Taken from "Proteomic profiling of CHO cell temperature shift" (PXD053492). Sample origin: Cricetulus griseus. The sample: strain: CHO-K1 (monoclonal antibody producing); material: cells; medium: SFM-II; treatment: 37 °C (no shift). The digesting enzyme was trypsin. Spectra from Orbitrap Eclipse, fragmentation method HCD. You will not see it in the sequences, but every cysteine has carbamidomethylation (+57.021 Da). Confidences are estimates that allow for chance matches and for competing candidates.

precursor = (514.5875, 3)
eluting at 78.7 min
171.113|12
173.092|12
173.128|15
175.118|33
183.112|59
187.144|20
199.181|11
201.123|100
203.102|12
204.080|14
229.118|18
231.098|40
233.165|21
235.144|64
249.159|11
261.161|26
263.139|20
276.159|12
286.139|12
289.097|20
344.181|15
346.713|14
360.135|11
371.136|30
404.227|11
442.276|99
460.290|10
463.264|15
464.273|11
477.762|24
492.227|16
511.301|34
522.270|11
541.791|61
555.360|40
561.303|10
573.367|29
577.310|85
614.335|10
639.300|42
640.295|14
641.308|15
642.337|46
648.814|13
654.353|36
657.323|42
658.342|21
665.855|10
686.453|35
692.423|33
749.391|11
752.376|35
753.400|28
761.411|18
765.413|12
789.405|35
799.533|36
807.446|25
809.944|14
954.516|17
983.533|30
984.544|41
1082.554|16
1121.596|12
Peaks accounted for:
- y1+, 175.118
- y4+, 442.276
- y5+, 555.360
- y6+, 692.423
- y6++, 346.713
- y7+, 807.446
- y7++, 404.227
- y8+, 954.516
- y8++, 477.762
- y10++, 541.791
- y11++, 577.310
- y12++, 657.323
- b2+, 229.118
- y12-NH3++, 648.814
- b3-H2O+, 371.136
- a2+, 201.123
- internal CAG, 289.097
- internal CAGA, 360.135
Possible peptides:
1. EVCAGAFDHLPGLR: 99%
Elemental formula: C67H104N20O20S | Calculated monoisotopic mass: 1540.7456 Da | Precursor mass error: -3.2 ppm | Order taken from the database: E1-V2, G5-A6, P11-L13
Apparently also in the isolation window: TEIIILATR (2+), giving b2+ 231.098, b3+ 344.181, y4+ 460.290, y5+ 573.367, y6+ 686.453